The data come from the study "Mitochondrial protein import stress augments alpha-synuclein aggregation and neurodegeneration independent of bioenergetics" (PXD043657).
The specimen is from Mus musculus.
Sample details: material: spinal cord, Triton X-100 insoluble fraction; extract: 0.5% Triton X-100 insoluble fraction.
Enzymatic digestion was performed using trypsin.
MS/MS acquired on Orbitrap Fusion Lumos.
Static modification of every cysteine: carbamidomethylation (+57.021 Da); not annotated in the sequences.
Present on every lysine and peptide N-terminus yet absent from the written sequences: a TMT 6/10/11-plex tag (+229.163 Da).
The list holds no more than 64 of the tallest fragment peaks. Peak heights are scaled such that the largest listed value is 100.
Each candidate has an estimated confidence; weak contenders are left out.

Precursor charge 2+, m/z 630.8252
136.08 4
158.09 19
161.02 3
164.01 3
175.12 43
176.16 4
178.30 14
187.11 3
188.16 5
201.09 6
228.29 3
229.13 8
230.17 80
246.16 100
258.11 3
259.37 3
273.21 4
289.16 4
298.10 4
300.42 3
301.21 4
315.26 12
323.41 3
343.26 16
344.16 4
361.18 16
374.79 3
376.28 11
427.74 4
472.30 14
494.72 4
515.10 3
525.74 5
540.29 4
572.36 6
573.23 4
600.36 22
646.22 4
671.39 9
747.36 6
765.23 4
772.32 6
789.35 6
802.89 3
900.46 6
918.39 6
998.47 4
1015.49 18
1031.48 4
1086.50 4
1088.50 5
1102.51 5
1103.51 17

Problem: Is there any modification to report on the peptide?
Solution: None to report.

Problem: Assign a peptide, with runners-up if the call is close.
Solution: LEQANDDAR
Assignment confidence: 0.99

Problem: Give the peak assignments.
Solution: 158.09: y1-NH3, 175.12: y1, 229.13: y2-NH3, 230.17: cleaved tag, 246.16: y2, 258.11: internal EQ, 315.26: a1, 343.26: b1, 344.16: y3-NH3, 361.18: y3, 472.30: b2, 572.36: a3, 573.23: y5-NH3, 600.36: b3, 671.39: b4, 772.32: y7-NH3, 789.35: y7, 900.46: b6, 918.39: y8, 998.47: b7-NH3, 1015.49: b7

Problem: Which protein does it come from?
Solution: Trafficking protein particle complex subunit 5 (Trappc5, Q9CQA1), residues 105 to 113.

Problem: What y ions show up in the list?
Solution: y1, y2, y3, y7 and y8.

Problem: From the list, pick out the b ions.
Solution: b1, b2, b3, b4, b6 and b7.